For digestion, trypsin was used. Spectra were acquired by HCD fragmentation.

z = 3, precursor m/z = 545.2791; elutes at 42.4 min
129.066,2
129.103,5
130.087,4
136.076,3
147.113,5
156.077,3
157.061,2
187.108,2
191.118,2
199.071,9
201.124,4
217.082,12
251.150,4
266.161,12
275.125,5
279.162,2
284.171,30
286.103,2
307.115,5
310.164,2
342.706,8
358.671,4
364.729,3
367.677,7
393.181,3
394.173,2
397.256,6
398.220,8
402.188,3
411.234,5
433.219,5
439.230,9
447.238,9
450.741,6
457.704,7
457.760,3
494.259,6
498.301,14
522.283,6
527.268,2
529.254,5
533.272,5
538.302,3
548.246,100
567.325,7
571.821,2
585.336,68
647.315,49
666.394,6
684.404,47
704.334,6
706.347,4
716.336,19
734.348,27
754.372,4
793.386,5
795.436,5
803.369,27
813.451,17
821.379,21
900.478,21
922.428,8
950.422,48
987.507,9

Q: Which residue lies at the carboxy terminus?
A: Lysine (K)

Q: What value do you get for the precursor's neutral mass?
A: With 1.00728 as the proton mass, (m/z − 1.00728) × 3 = 1632.815 Da.

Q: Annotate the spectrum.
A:
147.113  y_1 +K
284.171  y_2 +H
397.256  y_3 +L
498.301  y_4 +T
585.336  y_5 +S
684.404  y_6 +V
342.706  y_6^2
813.451  y_7 +E
900.478  y_8 +S
450.741  y_8^2
987.507  y_9 +S
494.259  y_9^2
433.219  b_3 +RFE
548.246  b_4 +D
647.315  b_5 +V
734.348  b_6 +S
367.677  b_6^2
821.379  b_7 +S
950.422  b_8 +E
129.103  y_1-H2O
130.087  y_1-NH3
266.161  y_2-H2O
567.325  y_5-H2O
666.394  y_6-H2O
795.436  y_7-H2O
398.220  y_7-H2O^2
716.336  b_6-H2O
358.671  b_6-H2O^2
803.369  b_7-H2O
402.188  b_7-H2O^2
706.347  a_6
793.386  a_7
922.428  a_8
187.108  internal VS
199.071  internal SE-H2O
217.082  internal SE
251.150  internal LH
439.230  internal STLH

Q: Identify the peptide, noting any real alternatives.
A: {"RFEDVSSEVSTLHK": "99%"}